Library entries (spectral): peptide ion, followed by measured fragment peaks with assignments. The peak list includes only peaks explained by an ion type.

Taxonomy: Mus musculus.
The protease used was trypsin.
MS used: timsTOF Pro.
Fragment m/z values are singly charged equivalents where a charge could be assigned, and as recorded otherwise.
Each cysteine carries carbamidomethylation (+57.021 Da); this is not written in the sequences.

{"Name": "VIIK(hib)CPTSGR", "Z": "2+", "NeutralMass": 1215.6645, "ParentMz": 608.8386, "moz": [326.241, 446.222, 512.381, 517.271, 540.377, 600.337, 677.303, 700.408, 891.431, 1004.522, 1117.596, 1216.671], "ab": [1, 1, 2, 14, 3, 2, 34, 3, 23, 53, 3, 100], "label": ["b3", "y7^2+", "a4", "y5", "b4", "parent-NH3^2+", "y6", "b5", "y7", "y8", "y9", "parent"]}
Confidence: 0.90

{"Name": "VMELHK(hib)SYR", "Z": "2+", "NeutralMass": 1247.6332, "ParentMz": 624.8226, "moz": [388.706, 425.211, 610.302, 639.344, 776.403, 824.429, 889.484, 1018.531, 1149.568, 1248.636], "ab": [1, 2, 2, 5, 11, 2, 8, 13, 10, 100], "label": ["y5^2+", "y3", "b5", "y4", "y5", "b6", "y6", "y7", "y8", "parent"]}
Confidence: 0.90

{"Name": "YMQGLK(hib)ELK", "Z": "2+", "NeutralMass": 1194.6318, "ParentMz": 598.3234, "moz": [260.196, 267.116, 295.111, 349.726, 389.240, 423.168, 442.268, 589.319, 603.369, 716.454, 773.479, 807.409, 884.508, 901.536, 936.460, 1032.578, 1195.646], "ab": [4, 7, 3, 1, 5, 5, 2, 6, 2, 5, 32, 1, 11, 58, 1, 11, 100], "label": ["y2", "a2", "b2", "y5-H2O^2+", "y3", "b3", "y7-H2O^2+", "parent-H2O^2+", "y4", "y5", "y6", "b6", "y7-NH3", "y7", "b7", "y8", "parent"]}
Confidence: 0.90

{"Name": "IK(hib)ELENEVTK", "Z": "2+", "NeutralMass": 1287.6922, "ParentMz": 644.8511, "moz": [328.220, 457.264, 570.351, 699.391, 719.350, 832.437, 943.466, 961.482, 1175.607, 1288.694], "ab": [4, 3, 1, 1, 4, 6, 2, 15, 8, 100], "label": ["b2", "b3", "b4", "b5", "y6", "y7", "y8-H2O", "y8", "y9", "parent"]}
Confidence: 0.90

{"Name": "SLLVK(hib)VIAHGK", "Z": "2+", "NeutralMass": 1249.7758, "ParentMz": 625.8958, "moz": [201.124, 286.215, 314.205, 323.180, 341.188, 395.267, 412.231, 413.274, 419.765, 525.312, 708.453, 726.483, 838.515, 937.587, 1047.651, 1050.666, 1250.786], "ab": [1, 1, 7, 1, 3, 2, 4, 2, 2, 10, 2, 2, 43, 27, 2, 24, 100], "label": ["b2", "a3", "b3", "y3-H2O", "y3", "b4-H2O", "y4", "b4", "y7^2+", "y5", "b6-H2O", "b6", "y7", "y8", "b9", "y9", "parent"]}
Confidence: 0.90